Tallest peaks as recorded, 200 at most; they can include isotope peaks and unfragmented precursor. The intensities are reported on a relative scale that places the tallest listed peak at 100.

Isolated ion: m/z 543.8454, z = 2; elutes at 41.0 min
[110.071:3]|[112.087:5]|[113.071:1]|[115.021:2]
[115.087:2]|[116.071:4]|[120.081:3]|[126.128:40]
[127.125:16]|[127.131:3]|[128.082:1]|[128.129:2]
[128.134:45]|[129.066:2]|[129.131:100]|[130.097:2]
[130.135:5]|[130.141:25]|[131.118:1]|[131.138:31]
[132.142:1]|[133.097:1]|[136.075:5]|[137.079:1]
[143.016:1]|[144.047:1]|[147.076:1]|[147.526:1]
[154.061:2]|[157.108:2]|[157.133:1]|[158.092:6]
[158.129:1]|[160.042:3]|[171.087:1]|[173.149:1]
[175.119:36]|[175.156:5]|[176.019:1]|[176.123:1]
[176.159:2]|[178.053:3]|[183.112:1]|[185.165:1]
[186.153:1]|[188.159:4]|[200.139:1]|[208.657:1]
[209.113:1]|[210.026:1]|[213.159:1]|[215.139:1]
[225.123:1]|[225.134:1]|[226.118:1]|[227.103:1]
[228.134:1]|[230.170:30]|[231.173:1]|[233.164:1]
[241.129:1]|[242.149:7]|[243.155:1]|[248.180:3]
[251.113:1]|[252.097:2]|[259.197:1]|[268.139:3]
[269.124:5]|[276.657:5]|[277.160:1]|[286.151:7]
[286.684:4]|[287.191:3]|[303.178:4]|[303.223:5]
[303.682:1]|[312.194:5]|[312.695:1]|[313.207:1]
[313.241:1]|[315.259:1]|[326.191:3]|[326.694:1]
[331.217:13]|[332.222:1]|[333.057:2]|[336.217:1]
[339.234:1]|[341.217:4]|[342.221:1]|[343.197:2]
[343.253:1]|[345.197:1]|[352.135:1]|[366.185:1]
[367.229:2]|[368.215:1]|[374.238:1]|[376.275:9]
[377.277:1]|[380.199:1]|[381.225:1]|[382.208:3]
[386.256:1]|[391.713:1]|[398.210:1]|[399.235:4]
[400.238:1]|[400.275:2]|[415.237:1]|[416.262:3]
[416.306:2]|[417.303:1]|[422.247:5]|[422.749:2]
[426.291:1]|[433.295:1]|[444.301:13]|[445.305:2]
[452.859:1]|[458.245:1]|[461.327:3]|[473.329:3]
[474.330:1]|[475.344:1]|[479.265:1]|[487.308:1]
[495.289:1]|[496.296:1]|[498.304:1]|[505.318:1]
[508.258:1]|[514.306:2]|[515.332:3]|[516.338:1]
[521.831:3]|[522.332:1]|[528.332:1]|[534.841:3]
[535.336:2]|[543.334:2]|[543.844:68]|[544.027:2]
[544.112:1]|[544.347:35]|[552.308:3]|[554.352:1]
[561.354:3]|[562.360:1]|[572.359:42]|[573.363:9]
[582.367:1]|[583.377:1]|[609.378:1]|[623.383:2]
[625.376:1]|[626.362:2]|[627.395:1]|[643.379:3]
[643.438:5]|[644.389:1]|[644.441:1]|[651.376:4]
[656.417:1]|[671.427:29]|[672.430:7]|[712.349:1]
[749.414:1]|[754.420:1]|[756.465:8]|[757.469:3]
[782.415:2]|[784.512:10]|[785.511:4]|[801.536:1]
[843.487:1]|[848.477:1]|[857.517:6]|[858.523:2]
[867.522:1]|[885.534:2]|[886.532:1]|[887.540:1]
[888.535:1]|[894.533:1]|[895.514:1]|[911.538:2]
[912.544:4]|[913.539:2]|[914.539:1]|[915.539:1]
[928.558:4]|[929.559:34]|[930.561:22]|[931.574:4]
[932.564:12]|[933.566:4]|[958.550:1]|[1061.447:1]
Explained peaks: 175.119 -> y1 +R; 303.178 -> y2 +Q; 416.262 -> y3 +L; 515.332 -> y4 +V; 756.465 -> y6 +IQ; 331.217 -> b1 +(tmt)-T; 444.301 -> b2 +I; 572.359 -> b3 +Q; 671.427 -> b4 +V; 784.512 -> b5 +L; 157.108 -> y1-H2O; 158.092 -> y1-NH3; 286.151 -> y2-NH3; 399.235 -> y3-NH3; 498.304 -> y4-NH3; 626.362 -> y5-NH3; 426.291 -> b2-H2O; 554.352 -> b3-H2O; 303.223 -> a1; 416.306 -> a2; 534.841 -> precursor-H2O++; 535.336 -> precursor-NH3++; 543.844 -> precursor++; 185.165 -> internal VL-CO; 200.139 -> internal QV-CO; 213.159 -> internal VL; 228.134 -> internal QV; 242.149 -> internal IQ; 341.217 -> internal IQV; 112.087 -> imm. R-NH3; 230.170 -> intact tag; 126.128 -> reporter; 127.125 -> reporter; 127.131 -> reporter; 128.129 -> reporter; 128.134 -> reporter; 129.131 -> reporter; 130.135 -> reporter; 130.141 -> reporter; 131.138 -> reporter; 132.142 -> reporter 13C; 176.123 -> y1 13C; 231.173 -> intact tag 13C; 243.155 -> internal IQ 13C; 332.222 -> b1 13C; 342.221 -> internal IQV 13C; 400.238 -> y3-NH3 13C; 445.305 -> b2 13C; 516.338 -> y4 13C; 544.347 -> precursor++ 13C; 573.363 -> b3 13C; 672.430 -> b4 13C; 757.469 -> y6 13C; 785.511 -> b5 13C
Peptide call: (tmt)-TIQVLQR
Assignment confidence: 98%
Alternative assignments: nothing close
Molecular formula: C45[13C]4H88N13[15N]O13
Monoisotopic mass: 1085.6760 Da
Error: +0.2 ppm
Explained intensity: 67%
Bond coverage: 6 of 6
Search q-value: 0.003
Observed mass: 1085.676 Da

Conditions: The proteins underwent trypsin digestion.